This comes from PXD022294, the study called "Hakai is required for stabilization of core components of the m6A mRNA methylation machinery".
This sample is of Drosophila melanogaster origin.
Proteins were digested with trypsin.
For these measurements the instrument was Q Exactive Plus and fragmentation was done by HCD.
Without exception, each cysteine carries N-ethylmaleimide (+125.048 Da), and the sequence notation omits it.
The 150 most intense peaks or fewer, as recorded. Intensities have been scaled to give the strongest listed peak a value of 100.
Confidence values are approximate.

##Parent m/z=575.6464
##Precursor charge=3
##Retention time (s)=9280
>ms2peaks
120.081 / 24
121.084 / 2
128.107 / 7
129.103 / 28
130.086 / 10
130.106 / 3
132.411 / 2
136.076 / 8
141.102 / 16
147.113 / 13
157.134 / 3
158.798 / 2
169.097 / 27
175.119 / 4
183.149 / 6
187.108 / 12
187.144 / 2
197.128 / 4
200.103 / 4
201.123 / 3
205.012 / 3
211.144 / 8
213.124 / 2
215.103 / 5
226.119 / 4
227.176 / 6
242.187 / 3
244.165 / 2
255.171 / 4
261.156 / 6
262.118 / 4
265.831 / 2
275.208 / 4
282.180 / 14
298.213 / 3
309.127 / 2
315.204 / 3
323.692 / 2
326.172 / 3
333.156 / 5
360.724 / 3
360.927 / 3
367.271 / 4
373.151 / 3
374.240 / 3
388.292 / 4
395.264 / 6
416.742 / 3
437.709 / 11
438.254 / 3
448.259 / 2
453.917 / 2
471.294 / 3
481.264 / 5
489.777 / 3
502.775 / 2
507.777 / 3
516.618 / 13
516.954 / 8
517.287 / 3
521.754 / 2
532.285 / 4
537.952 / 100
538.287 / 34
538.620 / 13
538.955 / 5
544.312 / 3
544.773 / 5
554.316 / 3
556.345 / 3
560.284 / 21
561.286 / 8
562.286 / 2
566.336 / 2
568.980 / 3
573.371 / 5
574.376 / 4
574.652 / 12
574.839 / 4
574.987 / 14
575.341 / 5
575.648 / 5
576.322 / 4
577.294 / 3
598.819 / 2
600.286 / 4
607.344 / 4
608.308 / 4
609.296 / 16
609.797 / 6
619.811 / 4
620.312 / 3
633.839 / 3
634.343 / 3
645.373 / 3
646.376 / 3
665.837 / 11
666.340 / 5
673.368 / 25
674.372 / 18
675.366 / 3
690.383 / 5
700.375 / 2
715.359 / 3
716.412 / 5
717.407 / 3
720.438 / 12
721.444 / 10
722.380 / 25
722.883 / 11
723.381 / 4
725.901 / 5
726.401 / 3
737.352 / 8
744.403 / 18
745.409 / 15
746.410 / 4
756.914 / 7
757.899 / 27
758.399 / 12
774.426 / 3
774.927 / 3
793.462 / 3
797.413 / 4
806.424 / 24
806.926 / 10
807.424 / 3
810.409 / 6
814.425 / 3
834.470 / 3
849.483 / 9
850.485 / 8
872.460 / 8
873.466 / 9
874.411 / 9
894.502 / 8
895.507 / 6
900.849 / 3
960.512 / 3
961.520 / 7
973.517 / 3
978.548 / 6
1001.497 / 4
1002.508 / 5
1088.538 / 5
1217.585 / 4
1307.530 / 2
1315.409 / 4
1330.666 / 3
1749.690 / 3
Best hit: IPALLETIHESM[+15.9949]LNK (prob. 99%)
Calculated mass: 1723.9179 Da; Mass error: -0.3 ppm; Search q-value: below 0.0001; Residues whose order the peaks leave open: T7-I8, S11-M12
Fragment ions:
129.103 → y1-H2O
130.086 → y1-NH3
130.106 → y1-H2O isotope
147.113 → y1
183.149 → a2
211.144 → b2
261.156 → y2
282.180 → b3
298.213 → int(ALL)
367.271 → a4
374.240 → y3
395.264 → b4
437.709 → y7²⁺
537.952 → y14³⁺
538.287 → y14³⁺ isotope
538.620 → y14³⁺ 2nd isotope
538.955 → y14³⁺ 3rd isotope
544.312 → y5-CH4SO
544.773 → y9²⁺
554.316 → prec-CH4SO³⁺
575.648 → prec³⁺
577.294 → y10-CH4SO²⁺
600.286 → y10-H2O²⁺
608.308 → y5
609.296 → y10²⁺
609.797 → y10²⁺ isotope
633.839 → y11-CH4SO²⁺
634.343 → y11-CH4SO²⁺ isotope
665.837 → y11²⁺
666.340 → y11²⁺ isotope
690.383 → y12-CH4SO²⁺
722.380 → y12²⁺
722.883 → y12²⁺ isotope
723.381 → y12²⁺ 2nd isotope
725.901 → y13-CH4SO²⁺
726.401 → y13-CH4SO²⁺ isotope
737.352 → y6
757.899 → y13²⁺
758.399 → y13²⁺ isotope
774.426 → y14-CH4SO²⁺
774.927 → y14-CH4SO²⁺ isotope
797.413 → y14-H2O²⁺
806.424 → y14²⁺
806.926 → y14²⁺ isotope
807.424 → y14²⁺ 2nd isotope
810.409 → y7-CH4SO
874.411 → y7
1088.538 → y9
1217.585 → y10
1330.666 → y11